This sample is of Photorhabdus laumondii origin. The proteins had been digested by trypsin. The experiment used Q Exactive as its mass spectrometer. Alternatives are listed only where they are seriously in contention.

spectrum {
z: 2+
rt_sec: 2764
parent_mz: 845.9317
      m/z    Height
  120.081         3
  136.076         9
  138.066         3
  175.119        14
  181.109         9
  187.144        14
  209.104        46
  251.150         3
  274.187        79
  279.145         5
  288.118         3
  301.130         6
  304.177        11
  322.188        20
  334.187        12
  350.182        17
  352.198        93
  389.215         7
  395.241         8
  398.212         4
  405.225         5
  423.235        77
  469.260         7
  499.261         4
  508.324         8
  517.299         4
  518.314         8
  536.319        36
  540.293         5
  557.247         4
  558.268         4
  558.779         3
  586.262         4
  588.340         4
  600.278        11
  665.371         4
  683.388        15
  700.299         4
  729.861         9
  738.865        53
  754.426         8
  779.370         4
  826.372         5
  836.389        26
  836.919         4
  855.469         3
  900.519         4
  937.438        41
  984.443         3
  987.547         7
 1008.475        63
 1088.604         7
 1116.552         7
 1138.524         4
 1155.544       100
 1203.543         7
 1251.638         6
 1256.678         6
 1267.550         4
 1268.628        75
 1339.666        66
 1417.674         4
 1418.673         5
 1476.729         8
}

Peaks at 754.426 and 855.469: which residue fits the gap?
The residue matching the gap of 101.043 is threonine (T), residue mass 101.048.

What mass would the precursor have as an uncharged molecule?
1689.849 Da, found by subtracting 1.00728 from the m/z and multiplying the difference by 2.

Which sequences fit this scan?
TIHALFATGNFEDVR
Conf.: 0.99
Other candidates: n/a

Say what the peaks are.
175.12 is y1 +R, 274.19 is y2 +V, 389.22 is y3 +D, 779.37 is y6 +NFE, 836.39 is y7 +G, 937.44 is y8 +T, 1008.48 is y9 +A, 1155.54 is y10 +F, 1268.63 is y11 +L, 1339.67 is y12 +A, 1476.73 is y13 +H, 738.87 is y13 2+, 352.20 is b3 +TIH, 423.24 is b4 +A, 536.32 is b5 +L, 683.39 is b6 +F, 754.43 is b7 +A, 855.47 is b8 +T, 1417.67 is b13, 1138.52 is y10-NH3, 729.86 is y13-H2O 2+, 334.19 is b3-H2O, 405.23 is b4-H2O, 518.31 is b5-H2O, 665.37 is b6-H2O, 187.14 is a2, 395.24 is a4, 508.32 is a5, 836.92 is prec-H2O 2+, 181.11 is int HA-CO, 209.10 is int HA, 251.15 is int IH, 322.19 is int IHA, 469.26 is int HALF, 120.08 is immonium F, 1418.67 is b13 13C

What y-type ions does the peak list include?
y1, y2, y3, y6, y7, y8, y9, y10, y11, y12 and y13.

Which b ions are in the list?
b3, b4, b5, b6, b7, b8 and b13.